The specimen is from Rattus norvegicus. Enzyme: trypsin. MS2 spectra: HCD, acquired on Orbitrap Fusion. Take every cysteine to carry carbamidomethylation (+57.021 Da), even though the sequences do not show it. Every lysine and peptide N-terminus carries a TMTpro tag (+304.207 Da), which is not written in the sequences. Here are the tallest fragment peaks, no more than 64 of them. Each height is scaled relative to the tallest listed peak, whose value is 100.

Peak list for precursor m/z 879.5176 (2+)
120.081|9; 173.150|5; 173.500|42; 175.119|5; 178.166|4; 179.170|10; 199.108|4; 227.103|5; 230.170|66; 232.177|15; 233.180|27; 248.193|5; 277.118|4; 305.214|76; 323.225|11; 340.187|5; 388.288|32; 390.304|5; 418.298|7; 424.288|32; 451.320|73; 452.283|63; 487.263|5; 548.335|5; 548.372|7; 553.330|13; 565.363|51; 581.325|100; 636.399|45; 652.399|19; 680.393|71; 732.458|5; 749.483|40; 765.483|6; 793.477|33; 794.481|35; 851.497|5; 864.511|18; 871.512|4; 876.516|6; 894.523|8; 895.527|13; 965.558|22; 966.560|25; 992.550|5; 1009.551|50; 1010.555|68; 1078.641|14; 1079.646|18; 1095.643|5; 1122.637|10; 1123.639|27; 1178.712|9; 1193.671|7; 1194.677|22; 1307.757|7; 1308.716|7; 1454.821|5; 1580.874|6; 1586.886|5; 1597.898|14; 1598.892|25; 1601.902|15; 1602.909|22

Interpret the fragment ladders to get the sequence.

The precursor has m/z 879.5176 and charge 2+, which gives a neutral mass of 1757.021 Da.

With water plus a proton (19.018) as the starting point, the y ladder from the C-terminus reads:
y1 451.320: +432.302 = K(+304.21)
y2 565.363: +114.043 = N
y3 636.399: +71.036 = A
y4 749.483: +113.084 = L/I
y5 864.511: +115.028 = D
y6 965.558: +101.047 = T
y7 1078.641: +113.083 = L/I
The last y ion falls 679.39 short of MH+, which corresponds to residues left unassigned

For the b series, read from the N-terminus and start from a proton (1.007):
b1 452.283: +451.276 = F with the terminal +304.21
b2 581.325: +129.042 = E
b3 680.393: +99.068 = V
b4 793.477: +113.084 = L/I
b5 894.523: +101.046 = T
b6 1009.551: +115.028 = D
b7 1122.637: +113.086 = L/I
b8 1193.671: +71.034 = A
From the final b ion to the whole peptide (MH+ minus water): 546.35 = maybe K(+304.21) + N; order not shown

The match is FEVLTDLANK (calculated mass 1757.022 Da). The mass differences alone cannot distinguish L from I.

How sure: firm, 99%
Peak labels:
ion	m/z
y1	451.320
y2	565.363
y3	636.399
y4	749.483
y5	864.511
y6	965.558
y7	1078.641
b1	452.283
b2	581.325
b3	680.393
b4	793.477
b5	894.523
b6	1009.551
b7	1122.637
b8	1193.671
y2-NH3	548.335
y4-NH3	732.458
b5-H2O	876.516
a1	424.288
a2	553.330
a3	652.399
a4	765.483
imm F	120.081
intact tag	305.214
y6 isotope	966.560
y7 isotope	1079.646